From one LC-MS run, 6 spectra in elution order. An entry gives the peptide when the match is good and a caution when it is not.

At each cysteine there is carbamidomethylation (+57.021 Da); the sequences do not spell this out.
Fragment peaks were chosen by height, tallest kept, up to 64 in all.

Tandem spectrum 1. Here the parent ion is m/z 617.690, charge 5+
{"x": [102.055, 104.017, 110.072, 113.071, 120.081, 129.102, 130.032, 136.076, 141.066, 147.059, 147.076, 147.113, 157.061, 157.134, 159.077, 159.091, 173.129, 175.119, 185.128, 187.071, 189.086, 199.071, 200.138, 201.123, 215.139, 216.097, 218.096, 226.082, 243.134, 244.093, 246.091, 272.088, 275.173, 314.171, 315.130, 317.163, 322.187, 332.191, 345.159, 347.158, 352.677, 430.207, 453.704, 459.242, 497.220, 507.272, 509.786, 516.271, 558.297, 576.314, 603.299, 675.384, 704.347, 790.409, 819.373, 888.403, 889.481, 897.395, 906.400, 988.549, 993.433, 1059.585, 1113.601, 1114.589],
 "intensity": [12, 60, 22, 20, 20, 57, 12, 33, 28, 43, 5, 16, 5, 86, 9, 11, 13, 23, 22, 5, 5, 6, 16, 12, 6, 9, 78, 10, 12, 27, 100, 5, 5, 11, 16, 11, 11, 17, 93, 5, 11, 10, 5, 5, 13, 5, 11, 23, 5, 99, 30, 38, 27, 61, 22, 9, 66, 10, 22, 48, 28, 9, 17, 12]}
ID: AIN[Deamidated]EAYKEDYHKSLEDALSSDTSGHFR [80%] or AINEAYKEDYHKSLEDALSSDTSGHFR selected as M+1 [10%]
Assigned peaks (first sequence):
mz,ion
102.055,imm E
110.072,imm H
120.081,imm F
136.076,imm Y
157.134,a(2)
175.119,y(1)
185.128,b(2)
322.187,y(2)
352.677,y(6)++
453.704,y(8)++
459.242,y(3)
497.220,y(9)++
516.271,y(4)
603.299,y(5)
704.347,y(6)
819.373,y(7)
888.403,y(8)-H2O
906.400,y(8)
993.433,y(9)

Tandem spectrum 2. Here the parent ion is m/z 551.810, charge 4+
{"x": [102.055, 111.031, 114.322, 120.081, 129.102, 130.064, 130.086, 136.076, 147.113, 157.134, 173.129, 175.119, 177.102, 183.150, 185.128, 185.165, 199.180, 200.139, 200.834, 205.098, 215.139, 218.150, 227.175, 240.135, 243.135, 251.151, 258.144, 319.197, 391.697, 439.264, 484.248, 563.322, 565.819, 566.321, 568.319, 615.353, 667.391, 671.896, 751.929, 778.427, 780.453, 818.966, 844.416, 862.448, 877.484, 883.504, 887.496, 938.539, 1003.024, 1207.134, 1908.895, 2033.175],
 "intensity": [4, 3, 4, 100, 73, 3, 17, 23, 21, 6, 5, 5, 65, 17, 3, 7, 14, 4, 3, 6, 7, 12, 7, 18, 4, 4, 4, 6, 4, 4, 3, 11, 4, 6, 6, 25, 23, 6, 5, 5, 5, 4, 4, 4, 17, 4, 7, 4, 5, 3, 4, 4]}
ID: GFLEKESAIVSRPLNPFTAK [90%]
Assigned peaks:
mz,ion
102.055,imm E
120.081,imm F
129.102,y(1)-H2O
130.086,y(1)-NH3
147.113,y(1)
157.134,int(AI-CO)
177.102,a(2)
185.128,int(AI)
200.139,y(2)-H2O
205.098,b(2)
215.139,int(LE-CO)
218.150,y(2)
240.135,int(EK-H2O)
243.135,int(LE)
258.144,int(EK)
319.197,y(3)
563.322,y(5)
565.819,y(10)++
566.321,y(10)++ isotope
615.353,y(11)++
671.896,y(12)++
844.416,b(8)-H2O
887.496,y(8)

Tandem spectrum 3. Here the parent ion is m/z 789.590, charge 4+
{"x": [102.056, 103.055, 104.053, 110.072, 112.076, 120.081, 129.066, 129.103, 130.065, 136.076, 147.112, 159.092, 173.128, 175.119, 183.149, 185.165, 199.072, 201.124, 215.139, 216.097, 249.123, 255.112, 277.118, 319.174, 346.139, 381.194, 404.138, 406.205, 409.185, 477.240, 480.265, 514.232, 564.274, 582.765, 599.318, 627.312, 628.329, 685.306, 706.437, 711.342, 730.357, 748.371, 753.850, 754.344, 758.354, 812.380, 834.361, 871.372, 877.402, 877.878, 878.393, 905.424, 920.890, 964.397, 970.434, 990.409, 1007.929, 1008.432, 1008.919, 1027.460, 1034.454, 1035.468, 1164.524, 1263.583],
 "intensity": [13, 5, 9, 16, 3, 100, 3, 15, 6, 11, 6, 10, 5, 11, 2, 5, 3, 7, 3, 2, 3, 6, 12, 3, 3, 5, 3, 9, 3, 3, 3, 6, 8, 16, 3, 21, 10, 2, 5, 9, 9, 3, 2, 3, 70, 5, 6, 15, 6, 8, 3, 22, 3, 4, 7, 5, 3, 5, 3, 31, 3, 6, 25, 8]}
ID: [Carbamyl]-MPFGELM[Oxidation]FESSSSCGWVHGVCFSASGSR [55%] or [Carbamyl]-M[Oxidation]PFGELMFESSSSCGWVHGVCFSASGSR [35%]
Assigned peaks (first sequence):
mz,ion
102.056,imm E
104.053,imm M
110.072,imm H
120.081,imm F
159.092,imm W
175.119,y(1)
216.097,int(ASG)
249.123,int(FE-CO)
277.118,int(FE)
319.174,y(3)
404.138,int(CGW)
406.205,y(4)
477.240,y(5)
514.232,y(10)++
564.274,y(6)
582.765,y(11)++
711.342,y(7)
753.850,y(14)++
871.372,y(8)
920.890,y(17)++
970.434,y(9)
1007.929,y(19)++
1008.432,y(19)++ isotope
1027.460,y(10)
1164.524,y(11)
1263.583,y(12)

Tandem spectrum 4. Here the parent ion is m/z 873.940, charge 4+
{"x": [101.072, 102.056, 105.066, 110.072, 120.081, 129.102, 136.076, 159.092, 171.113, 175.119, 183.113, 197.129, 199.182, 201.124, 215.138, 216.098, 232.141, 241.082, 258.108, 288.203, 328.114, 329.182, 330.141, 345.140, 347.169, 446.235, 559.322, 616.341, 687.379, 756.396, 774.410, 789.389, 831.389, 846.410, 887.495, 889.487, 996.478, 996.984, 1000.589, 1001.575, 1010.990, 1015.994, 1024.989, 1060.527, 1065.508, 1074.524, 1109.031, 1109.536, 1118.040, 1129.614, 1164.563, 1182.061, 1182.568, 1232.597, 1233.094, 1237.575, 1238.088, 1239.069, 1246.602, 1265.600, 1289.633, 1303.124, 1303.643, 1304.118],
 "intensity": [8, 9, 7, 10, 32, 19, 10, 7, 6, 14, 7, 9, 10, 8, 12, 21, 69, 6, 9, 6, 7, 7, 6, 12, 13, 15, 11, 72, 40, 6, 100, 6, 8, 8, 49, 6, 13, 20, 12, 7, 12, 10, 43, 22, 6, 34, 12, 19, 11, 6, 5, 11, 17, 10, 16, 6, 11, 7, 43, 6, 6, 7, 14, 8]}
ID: ELNDIRFEFTPGRDTAEGVSQELISAGLVDGR selected as M+1 [90%]
Assigned peaks:
mz,ion
101.072,imm Q
102.056,a(1)
120.081,imm F
171.113,int(GL)
175.119,y(1)
183.113,int(IS-H2O)
201.124,int(IS)
215.138,a(2)
216.098,int(SQ)
232.141,y(2)
258.108,int(QE)
329.182,a(3)
330.141,y(3)-NH3
345.140,int(SQE)
347.169,y(3)
446.235,y(4)
559.322,y(5)
616.341,y(6)
687.379,y(7)
756.396,y(8)-H2O
774.410,y(8)
831.389,b(22)+++
887.495,y(9)
996.478,b(17)++
996.984,b(17)++ isotope
1000.589,y(10)
1015.994,b(18)-H2O++
1024.989,b(18)++
1065.508,b(19)-H2O++
1074.524,b(19)++
1109.031,b(20)-H2O++
1109.536,b(20)-NH3++
1118.040,b(20)++
1129.614,y(11)
1164.563,b(9)
1182.061,b(21)++
1182.568,b(21)++ isotope
1237.575,b(22)-H2O++
1238.088,b(22)-NH3++
1246.602,b(22)++
1265.600,b(10)
1303.124,b(23)++

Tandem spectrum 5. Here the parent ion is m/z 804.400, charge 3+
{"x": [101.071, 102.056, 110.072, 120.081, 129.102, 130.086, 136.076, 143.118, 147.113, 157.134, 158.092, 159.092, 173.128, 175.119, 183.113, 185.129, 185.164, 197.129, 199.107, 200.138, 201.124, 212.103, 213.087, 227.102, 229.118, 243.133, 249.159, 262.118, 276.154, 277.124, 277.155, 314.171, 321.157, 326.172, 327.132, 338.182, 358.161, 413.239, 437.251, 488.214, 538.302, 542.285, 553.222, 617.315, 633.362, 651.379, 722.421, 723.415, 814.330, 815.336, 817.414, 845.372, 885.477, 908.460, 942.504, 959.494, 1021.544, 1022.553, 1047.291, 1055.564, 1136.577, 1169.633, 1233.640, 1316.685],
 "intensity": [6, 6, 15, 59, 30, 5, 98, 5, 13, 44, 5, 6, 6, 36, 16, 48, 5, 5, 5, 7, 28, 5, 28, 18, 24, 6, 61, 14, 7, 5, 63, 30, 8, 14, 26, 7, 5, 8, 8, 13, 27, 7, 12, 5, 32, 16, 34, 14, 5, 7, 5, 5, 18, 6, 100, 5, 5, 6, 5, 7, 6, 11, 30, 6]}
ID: ALEVEPDNPEFNIGYAITVYR selected as M+1 [45%] or ALEVEPDN[Deamidated]PEFNIGYAITVYR [45%]
Assigned peaks (first sequence):
mz,ion
102.056,imm E
120.081,imm F
136.076,imm Y
157.134,a(2)
158.092,y(1)-NH3
173.128,int(TV-CO)
175.119,y(1)
183.113,int(TV-H2O)
185.129,b(2)
199.107,int(EP-CO)
201.124,int(TV)
212.103,int(NP)
213.087,int(PD)
227.102,int(EP)
229.118,int(EV)
243.133,int(LE)
262.118,int(FN)
314.171,b(3)
321.157,y(2)-NH3
326.172,int(VEP)
327.132,int(PDN)
338.182,y(2)
358.161,int(EVE)
413.239,b(4)
437.251,y(3)
488.214,int(NPEF)
538.302,y(4)
542.285,b(5)
553.222,int(PDNPE)
651.379,y(5)
722.421,y(6)
885.477,y(7)
942.504,y(8)
1169.633,y(10)
1316.685,y(11)

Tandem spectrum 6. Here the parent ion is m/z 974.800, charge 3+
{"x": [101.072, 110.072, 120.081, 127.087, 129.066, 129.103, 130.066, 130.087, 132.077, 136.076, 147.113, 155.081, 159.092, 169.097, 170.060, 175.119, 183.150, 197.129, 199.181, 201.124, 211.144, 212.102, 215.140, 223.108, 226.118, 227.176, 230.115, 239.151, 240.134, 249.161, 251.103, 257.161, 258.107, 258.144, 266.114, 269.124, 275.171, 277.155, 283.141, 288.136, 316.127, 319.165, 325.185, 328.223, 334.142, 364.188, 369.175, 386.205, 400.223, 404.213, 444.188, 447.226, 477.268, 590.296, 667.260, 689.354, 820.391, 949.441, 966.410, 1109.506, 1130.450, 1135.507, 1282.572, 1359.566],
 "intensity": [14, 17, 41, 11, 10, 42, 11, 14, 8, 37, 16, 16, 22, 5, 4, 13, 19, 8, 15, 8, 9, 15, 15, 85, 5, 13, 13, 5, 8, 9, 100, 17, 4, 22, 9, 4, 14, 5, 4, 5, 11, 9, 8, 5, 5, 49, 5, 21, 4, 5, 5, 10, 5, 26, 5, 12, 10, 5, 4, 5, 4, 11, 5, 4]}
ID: SYILTQGPLPNTCGHFWEMVWEQK selected as M+1 [90%]
Assigned peaks:
mz,ion
101.072,imm Q
110.072,imm H
120.081,imm F
127.087,int(GP-CO)
129.103,y(1)-H2O
130.087,y(1)-NH3
136.076,imm Y
147.113,y(1)
155.081,int(GP)
159.092,imm W
183.150,int(PL-CO)
197.129,int(LT-H2O)
199.181,int(IL-CO)
211.144,int(PL)
212.102,int(PN)
215.140,int(LT)
223.108,a(2)
227.176,int(IL)
230.115,int(TQ)
249.161,int(YI-CO)
251.103,b(2)
257.161,y(2)-H2O
258.107,int(EQ)
258.144,y(2)-NH3
275.171,y(2)
277.155,int(YI)
283.141,int(QGP)
288.136,int(WE-CO)
316.127,int(WE)
325.185,int(LPN)
328.223,int(ILT)
364.188,b(3)
386.205,y(3)-H2O
404.213,y(3)
444.188,int(WEQ)
477.268,b(4)
590.296,y(4)
667.260,int(PNTCGH)
689.354,y(5)
820.391,y(6)
949.441,y(7)
966.410,y(15)-NH3++
1135.507,y(8)
1282.572,y(9)

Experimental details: Origin (species): Homo sapiens. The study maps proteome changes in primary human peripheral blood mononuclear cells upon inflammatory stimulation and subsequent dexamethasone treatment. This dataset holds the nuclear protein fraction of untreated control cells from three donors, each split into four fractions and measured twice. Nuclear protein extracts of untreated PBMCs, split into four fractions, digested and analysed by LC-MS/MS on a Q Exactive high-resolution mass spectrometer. Sample conditions: material: peripheral blood mononuclear cells; treatment: untreated control; extract: nuclear proteins; method: Q Exactive LC-MS/MS. Digest: trypsin. Note that fragmentation was by HCD.